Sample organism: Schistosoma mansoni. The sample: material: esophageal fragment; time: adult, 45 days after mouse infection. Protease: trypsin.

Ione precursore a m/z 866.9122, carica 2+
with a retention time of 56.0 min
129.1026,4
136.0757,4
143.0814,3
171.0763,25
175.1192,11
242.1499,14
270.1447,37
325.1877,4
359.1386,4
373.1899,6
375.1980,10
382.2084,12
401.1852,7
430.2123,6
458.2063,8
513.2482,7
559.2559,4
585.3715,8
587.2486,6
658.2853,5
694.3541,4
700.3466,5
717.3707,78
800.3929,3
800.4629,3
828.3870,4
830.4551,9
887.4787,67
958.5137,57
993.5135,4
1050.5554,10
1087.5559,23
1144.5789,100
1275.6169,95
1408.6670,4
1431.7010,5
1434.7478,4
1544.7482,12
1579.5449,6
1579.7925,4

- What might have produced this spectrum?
  1) GM[+15.9949]PGVMGEAGLPGAM[+15.9949]GLR (prob. 95%)

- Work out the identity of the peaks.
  [(175.1192, "y(1)"), (717.3707, "y(7)"), (830.4551, "y(8)"), (887.4787, "y(9)"), (958.5137, "y(10)"), (1087.5559, "y(11)"), (1144.5789, "y(12)"), (1275.6169, "y(13)"), (1431.7010, "y(15)"), (359.1386, "b(4)"), (458.2063, "b(5)"), (700.3466, "y(7)-NH3"), (430.2123, "a(5)"), (242.1499, "int(AGL)"), (325.1877, "int(GLPG)"), (401.1852, "int(M[+15.9949]PGV)")]

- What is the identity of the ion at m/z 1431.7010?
  The peak at m/z 1431.7010 comes from y(15), that is, the last 15 residues (GVMGEAGLPGAMGLR), charge 1+.